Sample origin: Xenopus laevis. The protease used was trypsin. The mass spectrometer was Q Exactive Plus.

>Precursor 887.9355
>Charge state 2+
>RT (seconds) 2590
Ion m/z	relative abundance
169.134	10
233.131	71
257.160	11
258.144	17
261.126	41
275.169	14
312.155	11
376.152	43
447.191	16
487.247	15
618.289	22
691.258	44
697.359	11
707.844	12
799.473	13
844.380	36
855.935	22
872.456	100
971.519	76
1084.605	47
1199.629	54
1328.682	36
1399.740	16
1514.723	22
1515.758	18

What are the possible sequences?
1. M[Oxidation]LDAEDIVGTARPDQK, 99%

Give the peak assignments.
275.169  y2
487.247  y4
872.456  y8
971.519  y9
1084.605  y10
1199.629  y11
1328.682  y12
1514.723  y14
261.126  b2
376.152  b3
447.191  b4
691.258  b6
257.160  y2-H2O
258.144  y2-NH3
697.359  y6-NH3
312.155  b3-CH4SO
233.131  a2
855.935  p-CH4SO++

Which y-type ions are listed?
y2, y4, y8, y9, y10, y11, y12 and y14.

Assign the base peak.
The annotation at m/z 872.456 is y8, which stands for the last 8 residues (GTARPDQK), charge 1+.